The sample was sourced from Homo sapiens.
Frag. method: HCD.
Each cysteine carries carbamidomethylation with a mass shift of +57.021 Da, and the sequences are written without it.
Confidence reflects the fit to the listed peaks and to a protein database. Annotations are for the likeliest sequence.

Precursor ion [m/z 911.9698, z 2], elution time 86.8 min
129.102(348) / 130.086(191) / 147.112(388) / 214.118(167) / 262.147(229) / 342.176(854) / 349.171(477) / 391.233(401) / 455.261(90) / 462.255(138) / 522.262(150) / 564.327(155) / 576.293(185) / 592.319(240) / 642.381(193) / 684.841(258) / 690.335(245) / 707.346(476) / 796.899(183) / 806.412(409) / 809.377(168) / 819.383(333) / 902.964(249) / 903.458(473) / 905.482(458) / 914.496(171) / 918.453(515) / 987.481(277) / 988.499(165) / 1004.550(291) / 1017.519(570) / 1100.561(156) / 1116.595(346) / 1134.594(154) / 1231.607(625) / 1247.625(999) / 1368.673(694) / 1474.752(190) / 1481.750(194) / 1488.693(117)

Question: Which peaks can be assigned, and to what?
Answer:
ion	m/z
y1 +K	147.112
y3 +SD	349.171
y4 +L	462.255
y5 +N	576.293
y6 +N	690.335
y7 +E	819.383
y8 +V	918.453
y9 +V	1017.519
y10 +V	1116.595
y11 +D	1231.607
y12 +H	1368.673
y12++	684.841
y13 +L	1481.750
b2 +VN	214.118
b3 +Q	342.176
b4 +L	455.261
b5 +H	592.319
b6 +D	707.346
b7 +V	806.412
b8 +V	905.482
b9 +V	1004.550
b11 +EN	1247.625
b13 +NL	1474.752
y1-H2O	129.102
y1-NH3	130.086
y14-NH3++	796.899
a5	564.327
precursor-H2O++	902.964
precursor-NH3++	903.458

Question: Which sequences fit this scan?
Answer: VNQLHDVVVENNLSDK
P(correct): 99%